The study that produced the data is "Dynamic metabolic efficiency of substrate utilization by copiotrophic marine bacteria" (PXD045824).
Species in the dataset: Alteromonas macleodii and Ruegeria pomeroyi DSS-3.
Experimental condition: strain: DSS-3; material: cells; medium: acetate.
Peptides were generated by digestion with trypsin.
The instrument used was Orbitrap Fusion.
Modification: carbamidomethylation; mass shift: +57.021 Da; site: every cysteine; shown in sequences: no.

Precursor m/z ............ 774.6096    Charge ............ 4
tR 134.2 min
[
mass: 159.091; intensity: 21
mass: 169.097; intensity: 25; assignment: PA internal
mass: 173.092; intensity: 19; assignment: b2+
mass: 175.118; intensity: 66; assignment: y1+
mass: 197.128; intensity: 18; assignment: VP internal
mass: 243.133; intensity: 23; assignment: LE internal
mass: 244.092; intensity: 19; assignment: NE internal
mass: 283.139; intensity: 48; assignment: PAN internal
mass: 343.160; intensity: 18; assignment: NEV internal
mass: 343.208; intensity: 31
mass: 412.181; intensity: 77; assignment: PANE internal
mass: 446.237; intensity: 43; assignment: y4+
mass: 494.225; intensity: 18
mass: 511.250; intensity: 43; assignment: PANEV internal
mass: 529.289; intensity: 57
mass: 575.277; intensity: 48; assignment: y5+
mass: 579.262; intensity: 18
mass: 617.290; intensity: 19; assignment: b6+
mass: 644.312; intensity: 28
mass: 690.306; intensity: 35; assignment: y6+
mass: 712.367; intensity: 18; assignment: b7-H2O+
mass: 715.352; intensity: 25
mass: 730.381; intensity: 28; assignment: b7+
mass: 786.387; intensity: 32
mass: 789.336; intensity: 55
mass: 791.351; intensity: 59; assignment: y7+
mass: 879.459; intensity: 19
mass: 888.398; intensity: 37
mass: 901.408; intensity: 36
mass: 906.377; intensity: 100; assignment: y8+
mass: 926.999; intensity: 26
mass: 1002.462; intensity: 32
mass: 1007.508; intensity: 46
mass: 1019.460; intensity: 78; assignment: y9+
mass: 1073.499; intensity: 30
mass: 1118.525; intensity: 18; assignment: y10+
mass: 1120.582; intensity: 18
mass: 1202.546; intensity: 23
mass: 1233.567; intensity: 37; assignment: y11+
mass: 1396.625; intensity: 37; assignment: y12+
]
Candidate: ATLEMALMGDGVPANEVYDVLDTDEGVDR
Reliability: 0.90
Other possibilities: none found
PTMs: none
Elemental formula: C130H207N33O50S2
Precursor error: -0.6 ppm
Backbone bonds with an ion: 13 of 28
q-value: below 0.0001
From protein: Polyamine ABC trasnporter, periplasmic polyamine-binding protein (SPO3473, Q5LMT9)
Precursor neutral mass: 3094.409 Da